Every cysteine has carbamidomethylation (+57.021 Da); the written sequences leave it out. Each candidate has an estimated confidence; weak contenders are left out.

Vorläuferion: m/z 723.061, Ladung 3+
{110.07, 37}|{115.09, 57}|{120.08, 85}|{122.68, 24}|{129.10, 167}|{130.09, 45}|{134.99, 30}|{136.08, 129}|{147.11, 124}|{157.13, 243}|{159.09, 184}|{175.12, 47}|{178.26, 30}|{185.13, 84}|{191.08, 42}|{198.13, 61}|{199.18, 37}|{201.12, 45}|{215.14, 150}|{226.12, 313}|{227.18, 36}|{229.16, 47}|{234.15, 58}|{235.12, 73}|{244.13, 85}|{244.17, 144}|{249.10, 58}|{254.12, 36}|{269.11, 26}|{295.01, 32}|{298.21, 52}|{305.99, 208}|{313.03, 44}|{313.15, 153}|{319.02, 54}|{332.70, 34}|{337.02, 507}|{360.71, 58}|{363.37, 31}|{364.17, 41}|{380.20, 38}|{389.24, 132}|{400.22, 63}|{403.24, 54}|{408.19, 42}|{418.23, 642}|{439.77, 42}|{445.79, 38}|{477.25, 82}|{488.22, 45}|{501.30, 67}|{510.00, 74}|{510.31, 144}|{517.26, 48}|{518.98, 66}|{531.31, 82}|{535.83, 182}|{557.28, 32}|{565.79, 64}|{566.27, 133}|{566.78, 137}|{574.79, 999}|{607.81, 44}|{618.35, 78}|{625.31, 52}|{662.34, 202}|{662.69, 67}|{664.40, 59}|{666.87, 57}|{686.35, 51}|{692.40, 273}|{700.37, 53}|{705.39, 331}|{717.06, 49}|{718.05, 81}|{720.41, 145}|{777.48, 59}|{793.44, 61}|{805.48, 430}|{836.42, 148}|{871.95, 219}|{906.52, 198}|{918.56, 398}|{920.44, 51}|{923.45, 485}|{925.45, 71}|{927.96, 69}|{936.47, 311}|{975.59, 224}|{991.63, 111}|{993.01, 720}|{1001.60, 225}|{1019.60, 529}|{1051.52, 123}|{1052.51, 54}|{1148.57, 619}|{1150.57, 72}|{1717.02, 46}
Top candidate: FRQFILLTPQSMSSLPSSK, probability 0.99
Mods: none; Intensity explained: 54%; Bonds covered: 13 of 18; Source protein: Structural maintenance of chromosomes protein 6 (SMC6, Q96SB8); Residues: 1042-1060; Organism: Homo sapiens; Order taken from the database: F1-I5, P16-S17
Fragment annotation:
120.08,imm. F
129.10,y1-H2O
130.09,y1-NH3
147.11,y1
198.13,internal-PQ-CO
199.18,internal-IL-CO
201.12,internal-SL
215.14,internal-LT
226.12,internal-PQ
227.18,internal-IL
234.15,y2
313.15,internal-PQS
400.22,y4-H2O
403.24,b6^2
418.23,y4
501.30,b8-H2O^2
510.31,b8^2
517.26,y10-H2O^2
531.31,y5
565.79,y11-H2O^2
566.27,y11-NH3^2
574.79,y11^2
618.35,y6
625.31,y12^2
664.40,a5
692.40,b5
705.39,y7
717.06,precursor-H2O^3
777.48,a6
805.48,b6
836.42,y8
918.56,b7
923.45,y9
1001.60,b8-H2O
1019.60,b8
1051.52,y10
1148.57,y11

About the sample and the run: Sampled organism(s): Homo sapiens. Protein digestion was performed with trypsin. Fragmentation | HCD.